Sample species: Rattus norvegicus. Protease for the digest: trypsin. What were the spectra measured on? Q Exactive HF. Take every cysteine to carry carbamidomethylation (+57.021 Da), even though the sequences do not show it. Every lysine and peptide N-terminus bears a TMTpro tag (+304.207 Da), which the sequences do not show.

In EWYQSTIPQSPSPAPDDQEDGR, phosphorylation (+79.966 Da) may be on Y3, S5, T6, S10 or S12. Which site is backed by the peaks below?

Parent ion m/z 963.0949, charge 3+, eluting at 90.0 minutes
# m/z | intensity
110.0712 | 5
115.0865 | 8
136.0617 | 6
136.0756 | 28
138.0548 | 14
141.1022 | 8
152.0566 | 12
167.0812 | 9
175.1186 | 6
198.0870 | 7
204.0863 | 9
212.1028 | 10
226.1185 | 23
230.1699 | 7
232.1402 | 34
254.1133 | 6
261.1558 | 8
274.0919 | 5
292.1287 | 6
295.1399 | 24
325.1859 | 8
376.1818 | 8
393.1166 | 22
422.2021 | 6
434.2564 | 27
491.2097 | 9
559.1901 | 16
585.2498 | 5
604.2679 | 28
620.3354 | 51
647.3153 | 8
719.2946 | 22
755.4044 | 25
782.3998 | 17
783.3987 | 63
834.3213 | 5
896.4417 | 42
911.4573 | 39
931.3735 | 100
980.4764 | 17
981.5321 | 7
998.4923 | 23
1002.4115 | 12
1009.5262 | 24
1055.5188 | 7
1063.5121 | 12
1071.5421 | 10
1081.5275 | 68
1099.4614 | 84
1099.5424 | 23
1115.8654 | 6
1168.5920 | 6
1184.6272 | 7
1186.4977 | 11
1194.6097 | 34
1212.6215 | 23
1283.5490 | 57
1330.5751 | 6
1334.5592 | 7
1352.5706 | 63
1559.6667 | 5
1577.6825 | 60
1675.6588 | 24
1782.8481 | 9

A modification at S10 accounts for y11 at 1186.4977 and y12 at 1283.5490, whereas one at S12 does not. Localization to S10 is in line with b6 at 1099.5424, b7 at 1212.6215 and y15 at 1675.6588; localization to T6 is not. Putting the modification on S10 matches b6 at 1099.5424, b7 at 1212.6215 and y15 at 1675.6588; putting it on S5 does not. The peptide is EWYQSTIPQS(+79.97)PSPAPDDQEDGR; the site is S10.

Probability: 99%
Annotation:
931.3735: y8
1099.4614: y10
1081.5275: b6-H2O
783.3987: b3
1352.5706: y13-H3PO4
1577.6825: y15-H3PO4
1283.5490: y12
620.3354: b2
911.4573: b4
232.1402: y2
1194.6097: b7-H2O
604.2679: y5
136.0756: imm. Y
434.2564: b1
755.4044: a3
1675.6588: y15
1212.6215: b7
1099.5424: b6
998.4923: b5
226.1185: internal-PQ
393.1166: internal-PQS(+79.97)
719.2946: y6
980.4764: b5-H2O
1002.4115: y9
1186.4977: y11
1071.5421: a6
1184.6272: a7
292.1287: internal-YQ
175.1186: y1
834.3213: y7